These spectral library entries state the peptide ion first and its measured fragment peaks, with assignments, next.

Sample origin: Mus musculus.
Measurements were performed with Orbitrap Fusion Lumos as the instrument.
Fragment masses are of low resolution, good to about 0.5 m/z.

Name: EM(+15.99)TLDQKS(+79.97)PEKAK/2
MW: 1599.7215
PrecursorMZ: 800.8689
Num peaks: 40
129.08 741 y1-18
130.13 196
147.19 227 y1
167.04 241
185.10 262
187.34 226
213.22 350
218.16 464 y2
240.13 224
244.19 768
259.06 509 b2-18
277.07 321 b2
296.12 320
314.15 212
328.18 210 y3-18
330.18 291
342.14 231
346.14 278 y3
355.15 652
360.14 439 b3-18
378.17 235 b3
424.16 232
427.28 209
458.17 214 y4-17
524.18 228
553.44 198
572.29 999 y5
573.30 231 y5 13C
588.25 385 b5-18
589.12 207
624.19 258
641.34 680 y6-98
642.32 272 y6-98 13C
711.19 504
715.88 304
720.23 422
769.49 228 y7-98
867.47 196 y7
880.58 209
1012.55 277 y9-98
Conf.: 0.99